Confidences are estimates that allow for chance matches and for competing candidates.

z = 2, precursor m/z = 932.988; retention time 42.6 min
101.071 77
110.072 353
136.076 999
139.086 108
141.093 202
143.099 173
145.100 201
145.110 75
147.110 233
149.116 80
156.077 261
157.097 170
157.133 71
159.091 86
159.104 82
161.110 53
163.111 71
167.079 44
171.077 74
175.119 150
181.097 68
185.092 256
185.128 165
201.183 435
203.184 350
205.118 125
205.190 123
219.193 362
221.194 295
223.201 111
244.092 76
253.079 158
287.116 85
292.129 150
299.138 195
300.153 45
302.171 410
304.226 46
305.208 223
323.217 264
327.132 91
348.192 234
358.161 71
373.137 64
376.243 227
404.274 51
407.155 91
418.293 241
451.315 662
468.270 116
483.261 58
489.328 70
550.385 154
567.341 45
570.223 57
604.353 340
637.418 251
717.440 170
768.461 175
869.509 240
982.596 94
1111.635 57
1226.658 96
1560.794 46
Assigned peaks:
| m/z | ion |
|---|---|
| 451.315 | y1 |
| 550.385 | y2 |
| 637.418 | y3 |
| 768.461 | y4 |
| 869.509 | y5 |
| 982.596 | y6 |
| 1111.635 | y7 |
| 1226.658 | y8 |
| 185.128 | b2 |
| 348.192 | b3 |
| 157.133 | a2 |
| 358.161 | DEL internal |
| 373.137 | QDE internal |
| 407.155 | YQD internal |
| 570.223 | YYQD internal |
| 101.071 | Imm-Q |
| 136.076 | Imm-Y |
Candidate: LAYYQDELTMSVK(itraq8) (0.99)
Modified residues: an iTRAQ 8-plex tag on K13
Molecular formula: C77[13C]7H133N18[15N]O26S
Calculated monoisotopic mass: 1863.9595 Da
Cleavages seen: 10 of 12
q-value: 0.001
Neutral mass: 1863.961 Da
Stretches of unproven order: L1-A2, Y4-Q5

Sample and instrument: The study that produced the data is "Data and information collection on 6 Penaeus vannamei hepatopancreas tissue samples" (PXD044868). In terms of species, the sample is from Penaeus vannamei. Peptides were generated by digestion with trypsin. The instrument was Q Exactive HF.